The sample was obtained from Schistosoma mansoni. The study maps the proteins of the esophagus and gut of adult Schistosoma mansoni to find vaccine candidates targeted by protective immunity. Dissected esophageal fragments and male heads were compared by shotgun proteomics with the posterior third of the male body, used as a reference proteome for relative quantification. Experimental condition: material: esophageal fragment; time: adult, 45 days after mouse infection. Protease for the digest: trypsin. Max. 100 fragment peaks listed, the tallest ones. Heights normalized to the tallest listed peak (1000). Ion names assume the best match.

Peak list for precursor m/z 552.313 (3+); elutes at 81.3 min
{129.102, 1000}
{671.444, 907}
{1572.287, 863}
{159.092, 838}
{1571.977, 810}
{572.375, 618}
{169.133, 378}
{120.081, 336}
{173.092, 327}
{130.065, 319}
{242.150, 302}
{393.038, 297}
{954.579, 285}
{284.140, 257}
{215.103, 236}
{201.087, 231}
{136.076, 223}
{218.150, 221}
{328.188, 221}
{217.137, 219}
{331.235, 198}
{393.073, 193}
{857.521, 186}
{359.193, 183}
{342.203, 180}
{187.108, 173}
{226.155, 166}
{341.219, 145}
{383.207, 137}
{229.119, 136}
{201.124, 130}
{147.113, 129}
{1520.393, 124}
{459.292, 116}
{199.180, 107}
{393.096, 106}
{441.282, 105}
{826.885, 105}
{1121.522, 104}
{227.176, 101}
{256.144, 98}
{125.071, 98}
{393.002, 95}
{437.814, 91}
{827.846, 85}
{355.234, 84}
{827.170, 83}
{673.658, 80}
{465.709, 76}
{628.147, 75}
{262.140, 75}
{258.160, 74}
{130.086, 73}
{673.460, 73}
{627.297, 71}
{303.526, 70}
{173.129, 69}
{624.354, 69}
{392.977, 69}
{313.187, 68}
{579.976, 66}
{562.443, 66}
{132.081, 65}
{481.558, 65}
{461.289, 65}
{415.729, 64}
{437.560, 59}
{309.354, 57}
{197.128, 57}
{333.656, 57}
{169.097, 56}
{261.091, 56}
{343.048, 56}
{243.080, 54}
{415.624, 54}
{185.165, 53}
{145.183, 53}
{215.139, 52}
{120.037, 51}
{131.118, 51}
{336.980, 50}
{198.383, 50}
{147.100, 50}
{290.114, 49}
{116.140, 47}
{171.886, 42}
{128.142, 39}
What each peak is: {"y(1)-H2O": 129.102, "y(6)": 671.444, "immonium W": 159.092, "y(5)": 572.375, "y(8)": 954.579, "b(2)": 215.103, "y(2)": 218.150, "b(3)": 328.188, "y(3)": 331.235, "y(7)": 857.521, "internal-DLL": 342.203, "a(2)": 187.108, "internal-VLQ": 341.219, "internal-PWV": 383.207, "y(2)-NH3": 201.124, "y(1)": 147.113, "y(4)": 459.292, "y(4)-H2O": 441.282, "internal-LQI": 355.234, "y(1)-NH3": 130.086, "internal-PWVLQ": 624.354, "internal-QIA": 313.187}
Assignment: VDLLMEPWVLQIAK
Confidence in the match: 99%
Alternative assignments: none close
Modifications: none
Intensity explained: 41%
Bond coverage: 10 of 13
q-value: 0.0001
Species: Schistosoma mansoni
Precursor neutral mass: 1653.917 Da